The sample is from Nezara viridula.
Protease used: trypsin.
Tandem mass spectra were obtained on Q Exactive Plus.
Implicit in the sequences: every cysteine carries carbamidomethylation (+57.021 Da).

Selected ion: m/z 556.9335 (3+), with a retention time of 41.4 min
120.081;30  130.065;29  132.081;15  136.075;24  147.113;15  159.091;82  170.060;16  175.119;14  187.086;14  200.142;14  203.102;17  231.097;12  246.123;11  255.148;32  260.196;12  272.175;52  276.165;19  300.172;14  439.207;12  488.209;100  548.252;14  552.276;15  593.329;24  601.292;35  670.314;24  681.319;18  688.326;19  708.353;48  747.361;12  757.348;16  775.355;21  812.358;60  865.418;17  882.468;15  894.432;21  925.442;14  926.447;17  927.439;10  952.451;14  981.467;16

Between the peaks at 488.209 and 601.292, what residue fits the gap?
Subtraction gives 113.083, which matches the residue mass of leucine or isoleucine (L/I) (113.084).

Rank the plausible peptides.
RTDDISSWDADFLK, probability 0.99

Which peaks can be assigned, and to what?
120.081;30 [F immonium]  130.065;29 [?]  132.081;15 [?]  136.075;24 [?]  147.113;15 [y1]  159.091;82 [W immonium]  170.060;16 [?]  175.119;14 [?]  187.086;14 [?]  200.142;14 [?]  203.102;17 [?]  231.097;12 [?]  246.123;11 [?]  255.148;32 [?]  260.196;12 [y2]  272.175;52 [?]  276.165;19 [?]  300.172;14 [?]  439.207;12 [y7-NH3²⁺]  488.209;100 [b4]  548.252;14 [?]  552.276;15 [?]  593.329;24 [y5]  601.292;35 [b5]  670.314;24 [b6-H2O]  681.319;18 [?]  688.326;19 [b6]  708.353;48 [y6]  747.361;12 [a7]  757.348;16 [b7-H2O]  775.355;21 [b7]  812.358;60 [?]  865.418;17 [?]  882.468;15 [?]  894.432;21 [y7]  925.442;14 [?]  926.447;17 [?]  927.439;10 [?]  952.451;14 [?]  981.467;16 [y8]

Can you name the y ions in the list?
y1, y2, y5, y6, y7 and y8.

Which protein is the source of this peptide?
SKP1 component POZ domain-containing protein (NEZAVI_LOCUS1273, A0A9P0H2E5), residues 80 to 93.

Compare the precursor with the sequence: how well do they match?
Calculation gives m/z 556.9336, hence an error of -0.3 ppm.

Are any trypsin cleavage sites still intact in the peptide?
Missed sites: 1, after R1.